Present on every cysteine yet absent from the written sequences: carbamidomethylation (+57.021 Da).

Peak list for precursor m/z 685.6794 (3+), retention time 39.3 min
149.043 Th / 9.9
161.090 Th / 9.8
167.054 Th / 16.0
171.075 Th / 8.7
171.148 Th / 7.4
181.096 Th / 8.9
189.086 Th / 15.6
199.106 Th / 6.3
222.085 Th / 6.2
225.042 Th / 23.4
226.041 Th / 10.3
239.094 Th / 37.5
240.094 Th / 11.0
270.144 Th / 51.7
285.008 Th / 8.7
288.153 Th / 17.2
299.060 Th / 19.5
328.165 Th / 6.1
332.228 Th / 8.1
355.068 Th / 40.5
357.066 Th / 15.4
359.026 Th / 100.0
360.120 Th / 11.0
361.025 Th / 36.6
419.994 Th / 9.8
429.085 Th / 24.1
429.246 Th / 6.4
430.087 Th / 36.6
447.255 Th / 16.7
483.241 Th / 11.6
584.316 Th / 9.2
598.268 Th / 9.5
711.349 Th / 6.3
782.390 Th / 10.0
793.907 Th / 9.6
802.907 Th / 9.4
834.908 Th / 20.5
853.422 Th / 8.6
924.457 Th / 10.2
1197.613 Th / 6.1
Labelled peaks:
y3 332.228
y4 447.255
y5 584.316
y15^2 834.908
b2 189.086
b3 288.153
y4-18 429.246
y15-64^2 802.907
b2-18 171.075
b3-18 270.144
a2 161.090
int. PDM[Oxidation] 360.120
ID: STVVPDM[Oxidation]IGHTFAVHN[Deamidated]GKK
Estimated probability: 85%
Elemental formula: C90H143N25O28S; Calculated mass: 2054.0255 Da; Precursor mass error: -4.4 ppm; Backbone bonds with an ion: 6 of 18; From protein: Small ribosomal subunit protein uS19 (rpsS, A0A0K2G9L0); Residues whose order the peaks leave open: S1-T2, P5-V14, G17-K19

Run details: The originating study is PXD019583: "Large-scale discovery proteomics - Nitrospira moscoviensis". Organism(s): Nitrospira moscoviensis. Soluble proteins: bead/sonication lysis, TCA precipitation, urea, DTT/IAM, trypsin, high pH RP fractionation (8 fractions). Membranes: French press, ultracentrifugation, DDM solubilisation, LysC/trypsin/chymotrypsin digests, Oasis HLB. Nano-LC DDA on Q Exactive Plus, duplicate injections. The digestion used trypsin.